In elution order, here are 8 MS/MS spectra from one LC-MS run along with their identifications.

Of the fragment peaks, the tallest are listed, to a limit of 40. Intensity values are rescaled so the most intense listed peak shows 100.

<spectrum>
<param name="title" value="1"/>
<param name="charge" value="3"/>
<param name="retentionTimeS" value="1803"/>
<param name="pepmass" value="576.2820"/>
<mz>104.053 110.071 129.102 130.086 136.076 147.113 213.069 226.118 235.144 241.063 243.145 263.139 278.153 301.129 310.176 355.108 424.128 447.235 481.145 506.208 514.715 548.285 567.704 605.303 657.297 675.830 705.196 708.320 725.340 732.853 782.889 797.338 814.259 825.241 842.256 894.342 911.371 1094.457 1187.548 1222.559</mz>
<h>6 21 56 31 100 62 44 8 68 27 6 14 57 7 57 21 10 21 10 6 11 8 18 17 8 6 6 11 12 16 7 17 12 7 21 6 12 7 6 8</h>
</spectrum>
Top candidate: YVNKKEQESEVDMK
Confidence in the match: secure, 99%
Labelled peaks:
| m/z | ion |
|---|---|
| 136.076 | imm. Y |
| 235.144 | a2 |
| 147.113 | y1 |
| 278.153 | y2 |
| 129.102 | y1-H2O |
| 130.086 | y1-NH3 |
| 732.853 | y12²⁺ |
| 263.139 | b2 |
| 725.340 | b12²⁺ |
| 708.320 | y6 |
| 1222.559 | y10 |
| 1094.457 | y9 |
| 104.053 | imm. M |
| 675.830 | y11²⁺ |
| 243.145 | NK internal |

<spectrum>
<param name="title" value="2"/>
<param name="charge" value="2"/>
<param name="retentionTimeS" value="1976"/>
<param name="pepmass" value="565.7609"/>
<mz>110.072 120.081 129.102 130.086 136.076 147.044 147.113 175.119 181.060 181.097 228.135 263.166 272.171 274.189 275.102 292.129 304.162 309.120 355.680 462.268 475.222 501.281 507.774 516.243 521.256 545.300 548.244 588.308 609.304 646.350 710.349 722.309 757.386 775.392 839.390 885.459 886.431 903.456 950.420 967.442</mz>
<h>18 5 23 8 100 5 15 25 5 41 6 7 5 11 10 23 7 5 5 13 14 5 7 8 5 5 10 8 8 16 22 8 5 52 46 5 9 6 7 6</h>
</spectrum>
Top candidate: YQETM[Oxidation]SSIR
Confidence in the match: secure, 99%
Labelled peaks:
| m/z | ion |
|---|---|
| 136.076 | imm. Y |
| 775.392 | y7-CH4SO |
| 839.390 | y7 |
| 175.119 | y1 |
| 292.129 | b2 |
| 710.349 | y6 |
| 646.350 | y6-CH4SO |
| 475.222 | y8-H2O²⁺ |
| 462.268 | y4 |
| 275.102 | b2-NH3 |
| 609.304 | y5 |
| 950.420 | y8-NH3 |
| 967.442 | y8 |
| 903.456 | y8-CH4SO |
| 355.680 | y6²⁺ |
| 545.300 | y5-CH4SO |

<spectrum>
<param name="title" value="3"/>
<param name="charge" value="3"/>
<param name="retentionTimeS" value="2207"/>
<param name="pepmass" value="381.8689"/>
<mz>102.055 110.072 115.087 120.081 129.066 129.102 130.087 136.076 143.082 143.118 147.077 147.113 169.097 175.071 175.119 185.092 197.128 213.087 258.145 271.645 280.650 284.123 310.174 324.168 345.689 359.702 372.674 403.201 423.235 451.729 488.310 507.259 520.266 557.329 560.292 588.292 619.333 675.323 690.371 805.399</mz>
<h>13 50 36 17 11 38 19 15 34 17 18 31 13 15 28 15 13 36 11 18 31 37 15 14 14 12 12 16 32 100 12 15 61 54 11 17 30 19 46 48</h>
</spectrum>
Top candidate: AAVPDAVGKC[Carbamidomethyl]R
Confidence in the match: secure, 99%
Labelled peaks:
| m/z | ion |
|---|---|
| 451.729 | y8²⁺ |
| 520.266 | y4 |
| 805.399 | y7 |
| 690.371 | y6 |
| 284.123 | PDA internal |
| 213.087 | PD internal |
| 115.087 | a2 |
| 143.082 | b2 |
| 619.333 | y5 |
| 175.119 | y1 |
| 403.201 | y7²⁺ |
| 507.259 | b6-H2O |
| 310.174 | y5²⁺ |
| 185.092 | PD-CO internal |
| 345.689 | y6²⁺ |
| 197.128 | VP internal |

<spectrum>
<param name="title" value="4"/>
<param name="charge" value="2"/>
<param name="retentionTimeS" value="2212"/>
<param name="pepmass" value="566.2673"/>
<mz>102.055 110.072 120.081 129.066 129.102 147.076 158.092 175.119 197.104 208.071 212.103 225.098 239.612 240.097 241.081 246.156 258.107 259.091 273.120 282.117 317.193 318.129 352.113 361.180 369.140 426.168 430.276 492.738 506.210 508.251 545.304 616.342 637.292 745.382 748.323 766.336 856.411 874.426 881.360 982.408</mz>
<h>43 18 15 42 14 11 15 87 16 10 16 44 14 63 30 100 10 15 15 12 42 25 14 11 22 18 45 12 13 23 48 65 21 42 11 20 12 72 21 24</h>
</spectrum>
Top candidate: EQEEADIAAR
Confidence in the match: secure, 99%
Labelled peaks:
| m/z | ion |
|---|---|
| 246.156 | y2 |
| 175.119 | y1 |
| 874.426 | y8 |
| 616.342 | y6 |
| 240.097 | b2-H2O |
| 545.304 | y5 |
| 430.276 | y4 |
| 102.055 | a1 |
| 745.382 | y7 |
| 317.193 | y3 |
| 241.081 | b2-NH3 |
| 369.140 | b3-H2O |
| 259.091 | EE internal |
| 158.092 | y1-NH3 |
| 856.411 | y8-H2O |
| 492.738 | y9-H2O²⁺ |
| 258.107 | b2 |

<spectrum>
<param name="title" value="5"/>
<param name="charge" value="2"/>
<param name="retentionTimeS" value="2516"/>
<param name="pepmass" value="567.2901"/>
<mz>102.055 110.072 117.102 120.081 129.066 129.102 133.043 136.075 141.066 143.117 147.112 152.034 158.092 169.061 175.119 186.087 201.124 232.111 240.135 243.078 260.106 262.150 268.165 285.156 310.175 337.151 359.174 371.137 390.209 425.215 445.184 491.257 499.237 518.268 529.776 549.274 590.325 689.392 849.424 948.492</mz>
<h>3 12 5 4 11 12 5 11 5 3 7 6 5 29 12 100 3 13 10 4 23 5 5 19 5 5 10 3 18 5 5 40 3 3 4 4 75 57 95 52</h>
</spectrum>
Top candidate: GQVC[Carbamidomethyl]VVTGASR
Confidence in the match: secure, 99%
Labelled peaks:
| m/z | ion |
|---|---|
| 186.087 | b2 |
| 849.424 | y8 |
| 590.325 | y6 |
| 689.392 | y7 |
| 948.492 | y9 |
| 491.257 | y5 |
| 169.061 | b2-NH3 |
| 260.106 | VC[Carbamidomethyl] internal |
| 285.156 | b3 |
| 390.209 | y4 |
| 232.111 | VC[Carbamidomethyl]-CO internal |
| 175.119 | y1 |
| 129.066 | GA internal |
| 359.174 | VC[Carbamidomethyl]V internal |
| 133.043 | imm. C(cam) |
| 262.150 | y2 |
| 445.184 | b4 |
| 158.092 | a2 |
| 425.215 | y8²⁺ |
| 529.776 | y10-H2O²⁺ |
| 201.124 | VT internal |

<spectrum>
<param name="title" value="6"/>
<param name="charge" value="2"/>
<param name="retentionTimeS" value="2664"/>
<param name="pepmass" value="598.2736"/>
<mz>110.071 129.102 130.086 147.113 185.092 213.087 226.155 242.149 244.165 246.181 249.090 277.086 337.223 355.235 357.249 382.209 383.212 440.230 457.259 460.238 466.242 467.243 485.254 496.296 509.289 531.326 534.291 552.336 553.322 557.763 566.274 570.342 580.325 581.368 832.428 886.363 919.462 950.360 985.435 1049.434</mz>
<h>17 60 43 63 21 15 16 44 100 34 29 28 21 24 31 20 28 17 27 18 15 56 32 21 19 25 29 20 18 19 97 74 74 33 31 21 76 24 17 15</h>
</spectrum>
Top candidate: M[Oxidation]ESWDREVK
Confidence in the match: secure, 99%
Labelled peaks:
| m/z | ion |
|---|---|
| 566.274 | p-CH4SO²⁺ |
| 919.462 | y7 |
| 147.113 | y1 |
| 129.102 | y1-H2O |
| 130.086 | y1-NH3 |
| 246.181 | y2 |
| 832.428 | y6 |
| 249.090 | a2 |
| 277.086 | b2 |
| 531.326 | y4 |
| 950.360 | b7 |
| 886.363 | b7-CH4SO |
| 460.238 | y7²⁺ |
| 985.435 | b8-CH4SO |
| 213.087 | b2-CH4SO |
| 1049.434 | b8 |

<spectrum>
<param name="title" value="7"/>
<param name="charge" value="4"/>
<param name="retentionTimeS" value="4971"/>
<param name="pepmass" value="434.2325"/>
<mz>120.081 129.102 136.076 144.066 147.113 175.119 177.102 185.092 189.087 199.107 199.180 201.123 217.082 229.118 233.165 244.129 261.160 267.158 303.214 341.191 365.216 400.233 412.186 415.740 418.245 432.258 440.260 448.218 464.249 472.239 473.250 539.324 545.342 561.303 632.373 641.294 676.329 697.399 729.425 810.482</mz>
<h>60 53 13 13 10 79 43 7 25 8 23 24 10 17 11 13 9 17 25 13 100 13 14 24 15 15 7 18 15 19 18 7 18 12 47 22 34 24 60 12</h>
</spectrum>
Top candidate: GFKDLDLDTPSIEKR
Confidence in the match: secure, 99%
Labelled peaks:
| m/z | ion |
|---|---|
| 365.216 | y6²⁺ |
| 175.119 | y1 |
| 120.081 | imm. F |
| 729.425 | y6 |
| 632.373 | y5 |
| 177.102 | a2 |
| 676.329 | b6 |
| 303.214 | y2 |
| 189.087 | DT-CO internal |
| 201.123 | SI internal |
| 415.740 | y7²⁺ |
| 472.239 | KDLD internal |
| 473.250 | y8²⁺ |
| 545.342 | y4 |
| 448.218 | b4 |
| 229.118 | DL internal |
| 464.249 | y8-H2O²⁺ |
| 432.258 | y3 |
| 244.129 | KD internal |
| 561.303 | b5 |
| 217.082 | DT internal |
| 199.107 | TP internal |
| 185.092 | PS internal |

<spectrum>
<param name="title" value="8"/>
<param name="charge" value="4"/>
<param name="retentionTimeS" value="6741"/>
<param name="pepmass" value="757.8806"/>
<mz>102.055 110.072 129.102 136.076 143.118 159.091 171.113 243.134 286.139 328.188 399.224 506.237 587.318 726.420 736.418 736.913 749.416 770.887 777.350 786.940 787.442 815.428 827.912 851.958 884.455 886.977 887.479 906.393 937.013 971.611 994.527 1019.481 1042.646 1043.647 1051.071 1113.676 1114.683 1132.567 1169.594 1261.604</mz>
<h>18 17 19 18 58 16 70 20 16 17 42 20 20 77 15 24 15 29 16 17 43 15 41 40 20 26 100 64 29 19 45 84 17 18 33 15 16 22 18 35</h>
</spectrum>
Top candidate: [Gln->pyro-Glu]-QGSLHVGDEILEINGTNVTNHSVDQLQK
Confidence in the match: probable, 90%
Labelled peaks:
| m/z | ion |
|---|---|
| 1019.481 | b10 |
| 906.393 | b9 |
| 827.912 | y15²⁺ |
| 1261.604 | b12 |
| 770.887 | y14²⁺ |
| 1132.567 | b11 |
| 884.455 | y16²⁺ |
| 506.237 | b5 |
| 129.102 | y1-H2O |
| 102.055 | imm. E |
| 1169.594 | y10 |
| 110.072 | imm. H |
| 777.350 | b8 |

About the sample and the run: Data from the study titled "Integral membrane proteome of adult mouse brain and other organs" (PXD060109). This sample is of Mus musculus origin. Label-free quantitative proteomics of integral membrane fractions from brain and other organs of adult wild-type mice, used to compare the abundance of calcium transport systems (PMCA, NCX, SERCA) across tissues. There is one run per tissue. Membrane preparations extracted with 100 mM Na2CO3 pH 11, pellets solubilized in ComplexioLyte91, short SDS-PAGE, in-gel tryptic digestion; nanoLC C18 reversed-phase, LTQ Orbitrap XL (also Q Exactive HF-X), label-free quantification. Sample details: genotype: wild type; material: heart; extract: integral membrane fraction (carbonate-extracted); time: adult. Digested with trypsin.